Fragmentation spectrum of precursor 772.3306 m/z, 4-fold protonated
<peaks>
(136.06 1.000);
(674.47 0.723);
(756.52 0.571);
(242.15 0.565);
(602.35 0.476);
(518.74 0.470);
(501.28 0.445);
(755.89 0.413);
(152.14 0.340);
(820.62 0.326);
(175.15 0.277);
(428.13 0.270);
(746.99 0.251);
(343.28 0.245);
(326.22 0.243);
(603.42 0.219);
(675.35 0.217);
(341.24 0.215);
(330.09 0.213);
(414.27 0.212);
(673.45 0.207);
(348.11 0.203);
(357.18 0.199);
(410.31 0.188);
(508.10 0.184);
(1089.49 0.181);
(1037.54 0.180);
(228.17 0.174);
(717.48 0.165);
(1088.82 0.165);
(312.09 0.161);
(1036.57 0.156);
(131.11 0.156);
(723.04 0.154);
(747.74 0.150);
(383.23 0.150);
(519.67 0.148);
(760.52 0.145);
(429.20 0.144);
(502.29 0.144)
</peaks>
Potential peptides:
- IQVQEVDGS[Phospho]S[Phospho]DEEPERPAEASATSAPAR (prob. 0.99)
Modified residues: phosphorylation on S9 and phosphorylation on S10
Elemental formula: C119H194N36O56P2
Protein: Sperm-associated antigen 1 (Spag1, Q80ZX8)
Neutral mass: 3085.293 Da
Residues whose order the peaks leave open: I1-Q2, Q4-S9, S10-E12, P14-A20, P26-A27
Annotation: 175.15: y1, 228.17: y2-H2O, 242.15: b2, 326.22: y3-NH3, 341.24: b3, 343.28: y3, 414.27: y4, 501.28: y5, 502.29: y5 M+1, 518.74: b9²⁺, 602.35: y6, 603.42: y6 M+1, 673.45: y7, 746.99: y15-H2O²⁺, 755.89: y15²⁺, 760.52: y8, 820.62: y16²⁺, 1036.57: b9

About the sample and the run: The origin of the sample is Mus musculus. Note that the instrument was Orbitrap Fusion Lumos. Expect fragment mass errors of up to 0.5 m/z.